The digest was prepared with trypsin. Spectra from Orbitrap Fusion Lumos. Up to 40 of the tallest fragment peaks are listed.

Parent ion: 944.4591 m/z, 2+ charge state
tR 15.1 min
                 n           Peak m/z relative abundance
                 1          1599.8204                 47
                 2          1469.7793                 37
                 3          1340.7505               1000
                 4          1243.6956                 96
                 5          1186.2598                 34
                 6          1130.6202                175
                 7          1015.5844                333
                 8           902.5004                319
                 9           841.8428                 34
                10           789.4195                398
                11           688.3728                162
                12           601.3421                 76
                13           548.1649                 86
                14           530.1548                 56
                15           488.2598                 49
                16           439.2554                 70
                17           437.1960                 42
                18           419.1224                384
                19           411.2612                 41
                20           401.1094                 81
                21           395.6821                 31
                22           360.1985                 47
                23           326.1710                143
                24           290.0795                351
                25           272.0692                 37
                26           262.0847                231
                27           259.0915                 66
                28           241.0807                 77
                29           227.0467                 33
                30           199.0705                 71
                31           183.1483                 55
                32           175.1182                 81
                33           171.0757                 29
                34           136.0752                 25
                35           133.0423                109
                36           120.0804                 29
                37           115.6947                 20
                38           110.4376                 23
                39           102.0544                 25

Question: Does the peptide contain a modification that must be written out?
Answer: Yes: carbamidomethylation on C1.

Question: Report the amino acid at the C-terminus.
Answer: Arginine, written R.

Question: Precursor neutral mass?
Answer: In daltons, 1886.904, from (m/z − 1.00728) × 2.

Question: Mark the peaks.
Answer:
y1 +R 175.1182
y3 +NA 360.1985
y4 +Q 488.2598
y5 +L 601.3421
y6 +S 688.3728
y7 +T 789.4195
y8 +I 902.5004
y9 +L 1015.5844
y10 +D 1130.6202
y11 +L 1243.6956
y12 +P 1340.7505
y13 +E 1469.7793
b2 +C[Carbamidomethyl]E 290.0795
b3 +E 419.1224
b4 +E 548.1649
b2-H2O 272.0692
b3-H2O 401.1094
b4-H2O 530.1548
a1 133.0423
a2 262.0847
internal-EE-H2O 241.0807
internal-EE 259.0915
internal-PLD 326.1710
internal-PLDL 439.2554
imm(E) 102.0544

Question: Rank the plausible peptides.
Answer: C[Carbamidomethyl]EEEPLDLITSLQNAR
Estimated confidence: almost certain, 99%
Not ruled out: none close

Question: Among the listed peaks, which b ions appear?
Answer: b2, b3 and b4.

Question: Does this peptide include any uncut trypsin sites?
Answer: No.

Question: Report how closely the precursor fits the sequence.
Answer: Theory gives m/z 944.4595; the error is then -0.4 ppm.

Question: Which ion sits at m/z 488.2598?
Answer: At m/z 488.2598 the ion is y4, which denotes the last 4 residues (QNAR), charge 1+.